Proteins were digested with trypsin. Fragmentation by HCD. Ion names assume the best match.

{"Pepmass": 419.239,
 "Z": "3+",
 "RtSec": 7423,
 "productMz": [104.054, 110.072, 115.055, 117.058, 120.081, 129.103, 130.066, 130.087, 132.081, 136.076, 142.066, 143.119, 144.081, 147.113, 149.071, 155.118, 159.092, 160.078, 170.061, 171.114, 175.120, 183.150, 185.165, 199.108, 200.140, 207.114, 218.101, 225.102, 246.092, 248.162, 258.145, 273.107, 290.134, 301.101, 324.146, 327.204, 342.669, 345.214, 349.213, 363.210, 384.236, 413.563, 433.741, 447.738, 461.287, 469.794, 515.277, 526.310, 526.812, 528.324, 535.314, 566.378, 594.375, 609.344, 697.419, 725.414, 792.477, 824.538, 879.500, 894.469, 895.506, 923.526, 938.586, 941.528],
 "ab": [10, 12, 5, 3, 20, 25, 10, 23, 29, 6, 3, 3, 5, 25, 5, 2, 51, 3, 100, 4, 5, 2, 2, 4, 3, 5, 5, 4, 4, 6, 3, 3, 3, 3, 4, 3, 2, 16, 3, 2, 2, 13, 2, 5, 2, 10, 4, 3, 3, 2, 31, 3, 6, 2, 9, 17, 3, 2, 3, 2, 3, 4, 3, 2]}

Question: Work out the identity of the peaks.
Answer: 147.113 = y1 +K, 248.162 = y2 +T, 345.214 = y3 +P, 824.538 = y7, 938.586 = y8 +N, 469.794 = y8 2+, 535.314 = y9 2+ +M, 129.103 = y1-H2O, 130.087 = y1-NH3, 327.204 = y3-H2O, 526.310 = y9-H2O 2+, 342.669 = b5-NH3 2+, 894.469 = b7-NH3, 447.738 = b7-NH3 2+, 290.134 = a2, 413.563 = precursor-NH3 3+, 384.236 = int NIR, 515.277 = int MNIR, 104.054 = imm(M), 159.092 = imm(W), 526.812 = y9-H2O 2+ iso1

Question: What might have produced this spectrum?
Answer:
- WMNIRPLPTK 0.99

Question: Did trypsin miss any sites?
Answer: Missed cleavages: none.

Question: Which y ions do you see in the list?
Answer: y1, y2, y3, y7, y8 and y9.

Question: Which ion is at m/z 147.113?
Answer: What appears at m/z 147.113 is y1, namely the last residue (K), charge 1+.

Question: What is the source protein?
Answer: Zinc finger CCCH domain-containing protein 7A (ZC3H7A, Q8IWR0), residues 756 to 765.